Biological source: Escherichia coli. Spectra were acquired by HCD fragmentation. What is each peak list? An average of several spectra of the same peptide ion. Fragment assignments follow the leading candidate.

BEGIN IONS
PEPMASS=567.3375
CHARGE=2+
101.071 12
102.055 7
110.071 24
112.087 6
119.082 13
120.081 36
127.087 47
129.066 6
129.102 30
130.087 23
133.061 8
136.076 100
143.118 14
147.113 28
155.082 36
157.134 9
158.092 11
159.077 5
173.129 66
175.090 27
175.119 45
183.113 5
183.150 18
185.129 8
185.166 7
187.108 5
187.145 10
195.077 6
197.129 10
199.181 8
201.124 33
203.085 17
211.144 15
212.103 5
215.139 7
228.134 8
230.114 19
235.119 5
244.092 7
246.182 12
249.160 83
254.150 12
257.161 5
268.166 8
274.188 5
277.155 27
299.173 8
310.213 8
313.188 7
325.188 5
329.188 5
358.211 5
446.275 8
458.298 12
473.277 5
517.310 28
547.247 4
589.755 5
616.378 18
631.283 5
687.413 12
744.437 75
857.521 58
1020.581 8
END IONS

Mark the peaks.
ion	m/z
y1	175.119
y2	274.188
y4	446.275
y5	517.310
y6	616.378
y7	687.413
y8	744.437
y9	857.521
y10	1020.581
b2	277.155
y1-NH3	158.092
y2-NH3	257.161
y3-NH3	358.211
a2	249.160
internal-GA-CO	101.071
internal-GA	129.066
internal-TV-CO	173.129
internal-TV-H2O	183.113
internal-TV	201.124
internal-GAV	228.134
internal-GAVA	299.173
internal-AVAA	313.188
imm. R-NH3	112.087
imm. Y	136.076

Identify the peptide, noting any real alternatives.
LYLGAVAATVR, 0.99

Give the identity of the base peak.
Peak m/z 136.076 -> imm. Y: the immonium ion of tyrosine.

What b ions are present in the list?
b2.

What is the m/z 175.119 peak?
m/z 175.119 represents y1, namely the last residue (R), charge 1+.

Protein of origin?
Small ribosomal subunit protein uS2 (rpsB, P0A7V0), residues 212 to 222.